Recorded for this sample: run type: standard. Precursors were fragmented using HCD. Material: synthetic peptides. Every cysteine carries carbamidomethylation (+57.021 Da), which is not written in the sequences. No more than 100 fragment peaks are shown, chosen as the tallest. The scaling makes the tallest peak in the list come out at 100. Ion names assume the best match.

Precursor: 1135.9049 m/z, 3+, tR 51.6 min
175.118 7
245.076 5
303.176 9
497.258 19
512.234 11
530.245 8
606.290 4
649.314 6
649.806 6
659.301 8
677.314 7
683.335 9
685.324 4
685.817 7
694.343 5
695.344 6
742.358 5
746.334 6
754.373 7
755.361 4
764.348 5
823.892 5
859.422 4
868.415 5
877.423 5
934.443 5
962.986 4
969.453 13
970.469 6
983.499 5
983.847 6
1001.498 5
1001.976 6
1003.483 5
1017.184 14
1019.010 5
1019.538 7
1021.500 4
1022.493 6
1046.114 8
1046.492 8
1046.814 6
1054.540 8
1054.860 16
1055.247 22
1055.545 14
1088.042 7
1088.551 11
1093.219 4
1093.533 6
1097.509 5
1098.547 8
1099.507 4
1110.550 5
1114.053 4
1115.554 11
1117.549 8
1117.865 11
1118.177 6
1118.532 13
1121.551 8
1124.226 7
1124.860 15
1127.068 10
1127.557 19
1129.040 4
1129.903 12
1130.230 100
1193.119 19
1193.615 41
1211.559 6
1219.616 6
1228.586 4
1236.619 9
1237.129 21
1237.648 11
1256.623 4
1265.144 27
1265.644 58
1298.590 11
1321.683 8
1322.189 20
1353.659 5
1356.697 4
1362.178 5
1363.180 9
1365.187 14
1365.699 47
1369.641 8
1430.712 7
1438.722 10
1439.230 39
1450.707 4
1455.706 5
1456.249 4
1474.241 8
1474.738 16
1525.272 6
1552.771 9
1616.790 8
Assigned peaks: 175.118 is y1, 303.176 is y2, 497.258 is y4, 683.335 is y5, 754.373 is y6, 868.415 is y7, 969.453 is y8, 1097.509 is y9, 1211.559 is y10, 606.290 is y10^2, 1298.590 is y11, 649.806 is y11^2, 1369.641 is y12, 685.324 is y12^2, 1088.042 is y18^2, 1193.119 is y20^2, 1236.619 is y21^2, 1265.144 is y22^2, 1321.683 is y23^2, 1365.187 is y24^2, 1438.722 is y25^2, 1474.241 is y26^2, 245.076 is b2, 530.245 is b5, 677.314 is b6, 764.348 is b7, 877.423 is b8, 934.443 is b9, 1021.500 is b10, 1118.532 is b11, 1054.540 is b19^2, 1362.178 is b25^2, 1256.623 is y22-NH3^2, 1356.697 is y24-NH3^2, 512.234 is b5-H2O, 659.301 is b6-H2O, 746.334 is b7-H2O, 859.422 is b8-H2O, 1003.483 is b10-H2O, 1353.659 is b25-NH3^2, 1474.738 is b27-H2O^2, 649.314 is a6, 1129.903 is p-H2O^3, 1130.230 is p-NH3^3, 1088.551 is y18^2 13C, 1193.615 is y20^2 13C, 1237.129 is y21^2 13C, 1265.644 is y22^2 13C, 1322.189 is y23^2 13C
Proposed sequence: EDLTAFSLGSPLPRYLYLASNQTNAWGHQR, 99%
PTMs: none; Formula: C153H229N43O46; Calculated monoisotopic mass: 3404.6902 Da; Bonds covered: 21 of 29; Precursor neutral mass: 3404.693 Da; Residues whose order the peaks leave open: E1-D2, L3-T4, P13-L18, G27-H28